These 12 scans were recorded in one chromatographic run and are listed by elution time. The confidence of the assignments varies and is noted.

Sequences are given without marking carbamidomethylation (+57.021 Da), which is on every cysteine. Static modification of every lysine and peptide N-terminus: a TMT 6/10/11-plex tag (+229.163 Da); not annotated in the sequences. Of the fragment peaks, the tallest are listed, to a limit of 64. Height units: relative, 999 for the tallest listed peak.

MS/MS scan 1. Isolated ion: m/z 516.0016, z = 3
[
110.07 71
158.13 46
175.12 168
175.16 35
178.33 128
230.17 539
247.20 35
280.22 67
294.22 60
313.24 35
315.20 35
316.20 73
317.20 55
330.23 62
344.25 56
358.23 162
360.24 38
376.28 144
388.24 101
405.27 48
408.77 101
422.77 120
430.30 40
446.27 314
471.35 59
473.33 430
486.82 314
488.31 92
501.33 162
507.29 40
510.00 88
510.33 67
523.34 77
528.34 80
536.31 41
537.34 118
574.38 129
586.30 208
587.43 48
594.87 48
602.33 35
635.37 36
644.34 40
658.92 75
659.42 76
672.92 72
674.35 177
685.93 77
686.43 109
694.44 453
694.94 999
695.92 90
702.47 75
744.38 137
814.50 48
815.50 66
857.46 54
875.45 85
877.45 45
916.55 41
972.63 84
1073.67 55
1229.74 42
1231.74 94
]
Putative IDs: no peptide assigned
Precursor neutral mass: 1544.983 Da

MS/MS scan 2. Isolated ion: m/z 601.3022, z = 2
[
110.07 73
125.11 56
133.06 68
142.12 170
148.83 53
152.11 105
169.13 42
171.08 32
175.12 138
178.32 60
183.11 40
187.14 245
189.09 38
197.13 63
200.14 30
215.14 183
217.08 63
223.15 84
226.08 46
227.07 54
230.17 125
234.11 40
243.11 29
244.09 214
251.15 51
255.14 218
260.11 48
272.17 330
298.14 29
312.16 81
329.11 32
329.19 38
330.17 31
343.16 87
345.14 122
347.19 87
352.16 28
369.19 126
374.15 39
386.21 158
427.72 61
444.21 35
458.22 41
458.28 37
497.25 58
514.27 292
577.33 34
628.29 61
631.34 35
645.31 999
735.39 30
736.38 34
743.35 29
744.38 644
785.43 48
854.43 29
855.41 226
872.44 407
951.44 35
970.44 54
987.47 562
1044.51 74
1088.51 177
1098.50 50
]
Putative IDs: no reliable match
Precursor neutral mass: 1200.590 Da

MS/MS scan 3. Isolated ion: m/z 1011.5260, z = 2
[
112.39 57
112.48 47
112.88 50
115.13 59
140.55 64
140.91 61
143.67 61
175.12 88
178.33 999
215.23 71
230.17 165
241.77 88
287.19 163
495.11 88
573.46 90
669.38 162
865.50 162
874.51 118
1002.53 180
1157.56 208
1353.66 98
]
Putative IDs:
  GPPSTPVPTQTQNPESR: fairly confident, 90%
Precursor mass error: -0.3 ppm
Species: Homo sapiens
Precursor neutral mass: 2021.037 Da
Peak identities: {"175.12": "y1", "230.17": "whole tag", "287.19": "b1", "669.38": "b5", "865.50": "b7", "1002.53": "precursor-18^2", "1157.56": "y10", "1353.66": "y12"}

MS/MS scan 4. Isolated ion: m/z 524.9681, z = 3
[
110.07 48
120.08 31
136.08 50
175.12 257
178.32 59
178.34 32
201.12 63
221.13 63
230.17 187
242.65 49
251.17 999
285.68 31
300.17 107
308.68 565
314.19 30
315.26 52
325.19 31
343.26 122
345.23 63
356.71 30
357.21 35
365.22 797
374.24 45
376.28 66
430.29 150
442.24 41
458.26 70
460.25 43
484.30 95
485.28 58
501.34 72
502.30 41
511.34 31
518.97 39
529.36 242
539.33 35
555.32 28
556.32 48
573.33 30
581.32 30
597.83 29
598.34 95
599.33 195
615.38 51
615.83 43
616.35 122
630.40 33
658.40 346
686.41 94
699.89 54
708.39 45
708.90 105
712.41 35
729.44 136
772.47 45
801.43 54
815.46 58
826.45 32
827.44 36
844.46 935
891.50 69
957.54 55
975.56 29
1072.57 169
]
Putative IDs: not identified
Precursor neutral mass: 1571.882 Da

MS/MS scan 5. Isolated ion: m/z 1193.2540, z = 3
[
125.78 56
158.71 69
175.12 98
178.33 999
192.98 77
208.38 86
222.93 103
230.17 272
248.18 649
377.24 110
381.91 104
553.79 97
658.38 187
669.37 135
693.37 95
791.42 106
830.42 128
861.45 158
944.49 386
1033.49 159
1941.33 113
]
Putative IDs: no reliable match
Precursor neutral mass: 3576.740 Da

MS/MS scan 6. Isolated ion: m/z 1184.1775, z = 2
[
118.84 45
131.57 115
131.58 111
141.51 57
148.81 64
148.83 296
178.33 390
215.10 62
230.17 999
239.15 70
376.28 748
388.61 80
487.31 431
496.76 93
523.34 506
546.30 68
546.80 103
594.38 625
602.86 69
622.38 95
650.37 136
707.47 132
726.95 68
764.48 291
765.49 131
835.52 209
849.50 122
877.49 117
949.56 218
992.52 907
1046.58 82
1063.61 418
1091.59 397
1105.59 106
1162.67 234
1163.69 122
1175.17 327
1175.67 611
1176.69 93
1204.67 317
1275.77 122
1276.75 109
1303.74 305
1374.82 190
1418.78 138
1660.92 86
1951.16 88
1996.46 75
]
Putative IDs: unknown
Precursor neutral mass: 2366.340 Da

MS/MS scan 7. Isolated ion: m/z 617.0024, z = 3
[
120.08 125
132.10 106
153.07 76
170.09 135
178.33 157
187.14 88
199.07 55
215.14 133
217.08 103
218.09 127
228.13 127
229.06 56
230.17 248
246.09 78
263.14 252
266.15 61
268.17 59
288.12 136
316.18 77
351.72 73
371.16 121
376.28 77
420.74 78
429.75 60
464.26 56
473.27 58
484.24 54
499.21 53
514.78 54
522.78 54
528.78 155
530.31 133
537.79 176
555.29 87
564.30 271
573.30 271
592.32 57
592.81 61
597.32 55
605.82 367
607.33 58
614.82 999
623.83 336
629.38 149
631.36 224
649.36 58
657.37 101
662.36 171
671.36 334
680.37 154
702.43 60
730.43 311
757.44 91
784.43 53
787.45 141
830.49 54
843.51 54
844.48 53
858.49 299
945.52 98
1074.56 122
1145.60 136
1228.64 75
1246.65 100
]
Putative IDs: unassigned
Precursor neutral mass: 1847.985 Da

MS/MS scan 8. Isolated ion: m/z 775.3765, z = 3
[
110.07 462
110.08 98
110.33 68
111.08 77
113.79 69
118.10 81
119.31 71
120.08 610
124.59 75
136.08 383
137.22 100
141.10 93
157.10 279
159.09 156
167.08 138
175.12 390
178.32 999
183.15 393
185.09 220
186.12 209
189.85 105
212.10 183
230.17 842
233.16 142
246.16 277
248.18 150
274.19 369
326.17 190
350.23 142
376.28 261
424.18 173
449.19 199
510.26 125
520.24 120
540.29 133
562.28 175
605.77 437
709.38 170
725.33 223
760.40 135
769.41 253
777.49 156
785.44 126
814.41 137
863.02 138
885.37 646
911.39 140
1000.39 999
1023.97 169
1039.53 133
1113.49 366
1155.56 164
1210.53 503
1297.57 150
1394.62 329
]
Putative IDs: unknown
Precursor neutral mass: 2323.108 Da

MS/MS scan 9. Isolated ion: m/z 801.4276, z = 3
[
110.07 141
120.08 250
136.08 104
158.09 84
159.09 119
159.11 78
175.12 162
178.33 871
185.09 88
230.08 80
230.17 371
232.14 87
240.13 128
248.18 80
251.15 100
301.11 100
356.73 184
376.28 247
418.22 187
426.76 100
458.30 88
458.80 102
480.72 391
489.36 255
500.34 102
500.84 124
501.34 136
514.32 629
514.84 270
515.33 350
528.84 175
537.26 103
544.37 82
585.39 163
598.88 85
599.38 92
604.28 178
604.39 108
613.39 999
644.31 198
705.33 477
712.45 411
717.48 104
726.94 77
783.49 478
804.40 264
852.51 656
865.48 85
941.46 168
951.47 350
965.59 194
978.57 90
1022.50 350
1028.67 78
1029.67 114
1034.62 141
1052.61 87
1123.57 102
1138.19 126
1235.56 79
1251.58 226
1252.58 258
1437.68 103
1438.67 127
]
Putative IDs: unidentified
Precursor neutral mass: 2401.261 Da

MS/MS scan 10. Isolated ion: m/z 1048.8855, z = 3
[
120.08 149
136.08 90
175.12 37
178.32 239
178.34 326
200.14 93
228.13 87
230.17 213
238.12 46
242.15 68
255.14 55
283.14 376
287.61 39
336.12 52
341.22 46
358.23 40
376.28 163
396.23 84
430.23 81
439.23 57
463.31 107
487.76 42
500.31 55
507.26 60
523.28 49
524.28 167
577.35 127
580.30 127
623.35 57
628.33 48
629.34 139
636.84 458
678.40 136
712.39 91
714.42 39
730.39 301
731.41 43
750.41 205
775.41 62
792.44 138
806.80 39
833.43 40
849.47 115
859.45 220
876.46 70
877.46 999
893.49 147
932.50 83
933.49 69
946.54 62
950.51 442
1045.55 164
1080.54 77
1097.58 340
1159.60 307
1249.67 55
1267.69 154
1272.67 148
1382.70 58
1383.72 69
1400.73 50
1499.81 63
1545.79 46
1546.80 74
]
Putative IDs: unknown
Precursor neutral mass: 3143.635 Da

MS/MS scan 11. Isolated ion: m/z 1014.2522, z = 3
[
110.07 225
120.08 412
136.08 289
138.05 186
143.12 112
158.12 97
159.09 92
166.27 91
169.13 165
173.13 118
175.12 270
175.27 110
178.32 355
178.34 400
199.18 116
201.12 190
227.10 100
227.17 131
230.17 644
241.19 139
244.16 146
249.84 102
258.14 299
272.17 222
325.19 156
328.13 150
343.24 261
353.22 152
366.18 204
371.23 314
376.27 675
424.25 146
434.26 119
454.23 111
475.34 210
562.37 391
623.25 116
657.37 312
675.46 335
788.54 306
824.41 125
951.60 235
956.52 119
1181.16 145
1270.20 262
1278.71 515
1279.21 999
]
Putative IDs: unassigned
Precursor neutral mass: 3039.735 Da

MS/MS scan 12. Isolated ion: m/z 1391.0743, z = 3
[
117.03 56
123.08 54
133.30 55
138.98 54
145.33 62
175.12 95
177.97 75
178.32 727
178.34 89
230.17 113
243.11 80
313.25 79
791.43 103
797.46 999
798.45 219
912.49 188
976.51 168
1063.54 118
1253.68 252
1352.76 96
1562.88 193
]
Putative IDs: not identified
Precursor neutral mass: 4170.201 Da

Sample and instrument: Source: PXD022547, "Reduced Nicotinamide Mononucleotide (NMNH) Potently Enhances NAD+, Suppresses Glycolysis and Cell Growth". In terms of species, the sample is from Homo sapiens. Experimental condition: material: cultured cells. Proteins were subjected to digestion with trypsin. MS instrument: Orbitrap Fusion Lumos | fragmentation: HCD.